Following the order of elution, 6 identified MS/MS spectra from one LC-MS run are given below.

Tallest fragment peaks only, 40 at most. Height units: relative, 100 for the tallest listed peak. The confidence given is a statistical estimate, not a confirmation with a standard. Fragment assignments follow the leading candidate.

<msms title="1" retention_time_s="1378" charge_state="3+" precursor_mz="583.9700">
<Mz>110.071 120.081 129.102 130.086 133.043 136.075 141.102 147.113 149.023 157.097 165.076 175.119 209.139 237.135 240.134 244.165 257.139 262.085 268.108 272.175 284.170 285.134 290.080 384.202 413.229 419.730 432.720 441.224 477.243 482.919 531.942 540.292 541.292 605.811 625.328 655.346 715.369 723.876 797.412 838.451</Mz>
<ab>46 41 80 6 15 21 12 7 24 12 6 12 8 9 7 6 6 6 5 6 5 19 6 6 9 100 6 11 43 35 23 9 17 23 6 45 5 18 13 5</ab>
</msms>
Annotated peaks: 175.119 = y1, 625.328 = y5, 838.451 = y7, 419.730 = y7(2+), 477.243 = y8(2+), 541.292 = y9(2+), 605.811 = y10(2+), 655.346 = y11(2+), 723.876 = y12(2+), 482.919 = y12(3+), 797.412 = y13(2+), 531.942 = y13(3+), 157.097 = b2, 441.224 = b4, 540.292 = b5, 715.369 = y12-NH3(2+), 129.102 = a2, 413.229 = a4, 209.139 = internal HV-CO, 237.135 = internal HV, 257.139 = internal FH-CO, 285.134 = internal FH, 384.202 = internal VFH, 110.071 = immonium H, 120.081 = immonium F, 136.075 = immonium Y
Top hit: GVFHVEKN(deam)GRYSISR
Probability correct: 99%
Elemental formula: C77H120N24O23
Precursor error: -4.4 ppm
Protein match: CD44 antigen (CD44, P16070)

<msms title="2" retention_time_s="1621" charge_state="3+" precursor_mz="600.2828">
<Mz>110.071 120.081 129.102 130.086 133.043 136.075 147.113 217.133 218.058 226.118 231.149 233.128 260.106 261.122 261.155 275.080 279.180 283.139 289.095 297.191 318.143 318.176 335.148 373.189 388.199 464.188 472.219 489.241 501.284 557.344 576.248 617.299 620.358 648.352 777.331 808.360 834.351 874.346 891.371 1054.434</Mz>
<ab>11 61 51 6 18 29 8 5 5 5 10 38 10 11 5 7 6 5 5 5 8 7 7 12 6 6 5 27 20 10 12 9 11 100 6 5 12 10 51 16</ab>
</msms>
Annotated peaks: 147.113 = y1, 261.155 = y2, 318.176 = y3, 489.241 = y5, 617.299 = y6, 777.331 = y7, 834.351 = y8, 891.371 = y9, 1054.434 = y10, 576.248 = y11(2+), 388.199 = b3, 501.284 = b4, 648.352 = b5, 129.102 = y1-H2O, 130.086 = y1-NH3, 472.219 = y5-NH3, 874.346 = y9-NH3, 620.358 = a5, 218.058 = internal GC(cam), 233.128 = internal PY-CO, 260.106 = internal C(cam)V, 261.122 = internal PY, 275.080 = internal GGC(cam), 289.095 = internal C(cam)Q, 318.143 = internal PYG, 373.189 = internal C(cam)VL, 120.081 = immonium F, 133.043 = immonium C(cam), 136.075 = immonium Y
Top hit: KC(cam)VLFPYGGC(cam)QGNGNK
Probability correct: 99%
Elemental formula: C77H119N23O23S2
Precursor error: -1.4 ppm
Protein match: Protein AMBP (AMBP, P02760)

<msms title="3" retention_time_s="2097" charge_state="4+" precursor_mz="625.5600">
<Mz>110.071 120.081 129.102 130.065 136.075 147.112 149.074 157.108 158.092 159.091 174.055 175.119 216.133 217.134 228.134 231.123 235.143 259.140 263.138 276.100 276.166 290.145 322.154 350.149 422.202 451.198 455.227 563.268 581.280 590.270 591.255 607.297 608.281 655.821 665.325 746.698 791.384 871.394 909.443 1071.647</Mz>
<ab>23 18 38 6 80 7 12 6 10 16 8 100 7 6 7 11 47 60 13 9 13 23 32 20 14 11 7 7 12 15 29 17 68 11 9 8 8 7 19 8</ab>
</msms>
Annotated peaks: 175.119 = y1, 290.145 = y2, 665.325 = y5, 909.443 = y7, 455.227 = y7(2+), 263.138 = b2, 157.108 = y1-H2O, 158.092 = y1-NH3, 235.143 = a2, 228.134 = internal VQ, 110.071 = immonium H, 120.081 = immonium F, 136.075 = immonium Y, 159.091 = immonium W
Top hit: YVVQTNYDRWKHPFFLDDR
Probability correct: 90%
Elemental formula: C117H163N31O31
Precursor error: -0.9 ppm
Protein match: Acid ceramidase (ASAH1, Q13510)

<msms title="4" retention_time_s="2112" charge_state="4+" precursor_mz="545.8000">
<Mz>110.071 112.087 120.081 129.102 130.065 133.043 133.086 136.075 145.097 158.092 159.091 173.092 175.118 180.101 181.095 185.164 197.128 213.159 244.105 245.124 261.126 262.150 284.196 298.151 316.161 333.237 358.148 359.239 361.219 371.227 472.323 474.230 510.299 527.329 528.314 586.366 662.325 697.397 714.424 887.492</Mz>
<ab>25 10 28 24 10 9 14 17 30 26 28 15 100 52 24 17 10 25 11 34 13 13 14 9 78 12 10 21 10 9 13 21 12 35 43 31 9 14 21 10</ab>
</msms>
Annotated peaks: 175.118 = y1, 359.239 = y3, 472.323 = y4, 586.366 = y5, 714.424 = y6, 261.126 = b2, 158.092 = y1-NH3, 697.397 = y6-NH3, 197.128 = b2-CH4SO, 110.071 = immonium H, 112.087 = immonium R-NH3, 120.081 = immonium F, 133.043 = immonium C(cam)
Top hit: LM(ox)AALC(cam)PHKFPAIQNLALR
Probability correct: 90%
Elemental formula: C98H162N28O24S2
Precursor error: -2.3 ppm
Protein match: Monocyte differentiation antigen CD14 (CD14, P08571)

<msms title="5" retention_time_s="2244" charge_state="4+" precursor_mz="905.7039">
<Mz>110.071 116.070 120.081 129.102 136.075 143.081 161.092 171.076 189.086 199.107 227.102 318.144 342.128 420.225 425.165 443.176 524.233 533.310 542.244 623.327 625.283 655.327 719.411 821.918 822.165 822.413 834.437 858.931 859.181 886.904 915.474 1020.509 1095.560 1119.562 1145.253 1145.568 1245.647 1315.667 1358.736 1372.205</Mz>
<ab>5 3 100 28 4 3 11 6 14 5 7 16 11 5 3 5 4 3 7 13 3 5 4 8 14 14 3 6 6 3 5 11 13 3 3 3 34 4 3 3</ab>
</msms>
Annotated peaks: 420.225 = y3, 533.310 = y4, 719.411 = y6, 834.437 = y7, 1245.647 = y11, 623.327 = y11(2+), 1358.736 = y12, 1119.562 = y19(2+), 1315.667 = y22(2+), 1372.205 = y23(2+), 1095.560 = y28(3+), 821.918 = y28(4+), 189.086 = b2, 129.102 = y1-H2O, 171.076 = b2-H2O, 318.144 = b3-H2O, 161.092 = a2, 199.107 = internal PE-CO, 227.102 = internal PE, 342.128 = internal PED, 443.176 = internal PEDT, 542.244 = internal PEDTV, 655.327 = internal PEDTVI, 120.081 = immonium F, 136.075 = immonium Y, 822.165 = y28(4+) 13C, 822.413 = y28(4+) 13C2
Top hit: TSFPEDTVITYKC(cam)EESFVKIPGEKDSVIC(cam)LK
Probability correct: 90%
Elemental formula: C161H255N37O53S2
Precursor error: +0.8 ppm
Protein match: Complement decay-accelerating factor (CD55, P08174)

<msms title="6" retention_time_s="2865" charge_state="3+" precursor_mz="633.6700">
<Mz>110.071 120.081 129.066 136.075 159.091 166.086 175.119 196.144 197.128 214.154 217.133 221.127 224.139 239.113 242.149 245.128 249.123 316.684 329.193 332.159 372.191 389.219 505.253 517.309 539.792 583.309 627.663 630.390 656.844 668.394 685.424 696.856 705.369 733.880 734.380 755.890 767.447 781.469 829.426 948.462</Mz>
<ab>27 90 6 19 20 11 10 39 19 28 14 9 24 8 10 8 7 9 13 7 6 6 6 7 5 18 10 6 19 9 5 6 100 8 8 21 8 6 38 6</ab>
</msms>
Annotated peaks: 175.119 = y1, 329.193 = y3, 316.684 = y5(2+), 539.792 = y9(2+), 583.309 = y10(2+), 656.844 = y11(2+), 705.369 = y12(2+), 755.890 = y13(2+), 829.426 = y14(2+), 242.149 = b2, 389.219 = b3, 734.380 = b6, 948.462 = y8-NH3, 696.856 = y12-NH3(2+), 224.139 = b2-H2O, 372.191 = b3-NH3, 214.154 = a2, 627.663 = p-H2O(3+), 217.133 = internal PF-CO, 221.127 = internal FT-CO, 245.128 = internal PF, 249.123 = internal FT, 332.159 = internal PFS, 120.081 = immonium F
Top hit: QLFTPFSLGFEFRPGR
Probability correct: 99%
Elemental formula: C91H131N23O22
Precursor error: +2.2 ppm
Protein match: Ephrin-A5 (EFNA5, P52803)

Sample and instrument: The sample originates from Homo sapiens. The study characterises the normal human urinary proteome and endogenous peptidome as a reference for biomarker discovery. Urine from six healthy individuals was separated by ultrafiltration into a protein fraction and an endogenous peptide fraction, which were each fractionated and analysed by LC-MS/MS in duplicate injections. Conditions of this sample: material: urine; clinical group: healthy; extract: protein fraction (ultrafiltration retentate, digested); fraction: fraction 7-9; method: LC-MS/MS, Q Exactive. The fragmentation method was HCD.